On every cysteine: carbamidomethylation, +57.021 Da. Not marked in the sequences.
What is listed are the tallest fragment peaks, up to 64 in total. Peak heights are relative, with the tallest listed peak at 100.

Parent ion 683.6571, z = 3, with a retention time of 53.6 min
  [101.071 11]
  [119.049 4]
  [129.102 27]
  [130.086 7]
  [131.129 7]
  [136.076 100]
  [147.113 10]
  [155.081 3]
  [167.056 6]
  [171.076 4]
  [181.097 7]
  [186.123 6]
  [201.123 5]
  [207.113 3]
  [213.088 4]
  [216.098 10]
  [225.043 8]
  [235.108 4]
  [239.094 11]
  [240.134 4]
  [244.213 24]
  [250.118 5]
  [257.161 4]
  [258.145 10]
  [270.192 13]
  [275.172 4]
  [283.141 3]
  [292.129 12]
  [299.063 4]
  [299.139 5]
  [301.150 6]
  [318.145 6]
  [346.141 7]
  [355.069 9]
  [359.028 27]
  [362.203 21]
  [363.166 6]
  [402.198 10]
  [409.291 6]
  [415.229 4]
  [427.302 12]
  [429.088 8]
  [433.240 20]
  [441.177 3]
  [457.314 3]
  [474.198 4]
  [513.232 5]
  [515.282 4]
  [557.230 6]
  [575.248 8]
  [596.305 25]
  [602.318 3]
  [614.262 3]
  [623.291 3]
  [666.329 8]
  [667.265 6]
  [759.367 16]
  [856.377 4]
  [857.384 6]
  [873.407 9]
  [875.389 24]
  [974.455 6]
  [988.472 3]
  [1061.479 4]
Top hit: [Gln->pyro-Glu]-QAYQTGKDISTNYYASQK
ID confidence: 99%
Formula: C90H133N23O32
Calculated monoisotopic mass: 2047.9487 Da
Share of listed intensity explained: 67%
Protein: Endoplasmin (HSP90B1, P14625)
Residues: 665-682
Protein's organism: Homo sapiens
Residues whose order the peaks leave open: Q1-Y3, G6-D8
Peak assignments:
136.076: Y immonium
129.102: y1-H2O
596.305: y5
875.389: b8
362.203: y3
433.240: y4
759.367: y6
292.129: YQ internal
101.071: Q immonium
147.113: y1
216.098: TN internal
258.145: y2-NH3
402.198: TGKD internal
873.407: y7
575.248: b5
346.141: b3
130.086: y1-NH3
186.123: GK internal
318.145: a3
557.230: b5-H2O
974.455: y8
301.150: GKD internal
857.384: b8-H2O
363.166: AYQ internal
201.123: IS internal
257.161: y2-H2O
856.377: y7-NH3
235.108: AY internal
275.172: y2
415.229: y4-H2O
474.198: b4
988.472: b9
441.177: NYY internal
614.262: b6-H2O
207.113: AY-CO internal
155.081: a2

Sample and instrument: The specimen is from Homo sapiens. Recorded for this sample: material: primary macrophages; treatment: uninfected; time: 6 h; extract: phosphopeptide enrichment (iron affinity); method: Q Exactive positive DDA top10 HCD, 110 min gradient. The experiment used HCD for fragmentation.